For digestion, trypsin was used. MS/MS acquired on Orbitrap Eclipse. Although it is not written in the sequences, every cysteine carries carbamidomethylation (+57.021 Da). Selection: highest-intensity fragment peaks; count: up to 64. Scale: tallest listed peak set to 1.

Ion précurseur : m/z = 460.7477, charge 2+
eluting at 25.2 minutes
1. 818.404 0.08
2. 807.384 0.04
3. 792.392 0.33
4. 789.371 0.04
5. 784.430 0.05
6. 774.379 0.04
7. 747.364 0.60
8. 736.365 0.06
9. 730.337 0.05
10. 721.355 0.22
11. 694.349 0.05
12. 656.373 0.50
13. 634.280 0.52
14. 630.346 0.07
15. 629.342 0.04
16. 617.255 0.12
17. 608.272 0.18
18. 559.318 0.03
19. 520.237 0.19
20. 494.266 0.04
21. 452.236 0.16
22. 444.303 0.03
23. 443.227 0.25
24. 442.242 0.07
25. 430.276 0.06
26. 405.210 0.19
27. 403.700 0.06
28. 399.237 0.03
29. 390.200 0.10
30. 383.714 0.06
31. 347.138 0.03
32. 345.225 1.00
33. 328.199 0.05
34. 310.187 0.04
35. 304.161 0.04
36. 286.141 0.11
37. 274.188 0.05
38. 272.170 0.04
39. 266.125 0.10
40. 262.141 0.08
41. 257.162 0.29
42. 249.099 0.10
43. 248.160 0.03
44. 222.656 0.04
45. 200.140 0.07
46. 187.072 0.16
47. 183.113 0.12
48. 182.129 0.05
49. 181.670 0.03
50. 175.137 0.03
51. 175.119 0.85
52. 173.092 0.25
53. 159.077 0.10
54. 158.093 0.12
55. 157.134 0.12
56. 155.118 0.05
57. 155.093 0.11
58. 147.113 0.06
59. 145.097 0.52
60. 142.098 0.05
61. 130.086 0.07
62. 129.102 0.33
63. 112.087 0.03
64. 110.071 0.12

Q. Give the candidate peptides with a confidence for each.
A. KALSMGADK
Confidence: 99%
Next best: -

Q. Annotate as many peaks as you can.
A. 129.102 [y(1)-H2O], 130.086 [y(1)-NH3], 147.113 [y(1)], 182.129 [b(2)-H2O], 183.113 [b(2)-NH3], 200.140 [b(2)], 262.141 [y(2)], 390.200 [y(4)], 452.236 [p-NH3++], 608.272 [y(6)], 721.355 [y(7)], 774.379 [b(8)], 792.392 [y(8)]
Probably mixed in: TALNDTER, 2+, precursor 460.23. Ions: 173.092 [b(2)], 175.119 [y(1)], 304.161 [y(2)], 405.210 [y(3)], 520.237 [y(4)], 634.280 [y(5)], 747.364 [y(6)], 818.404 [y(7)]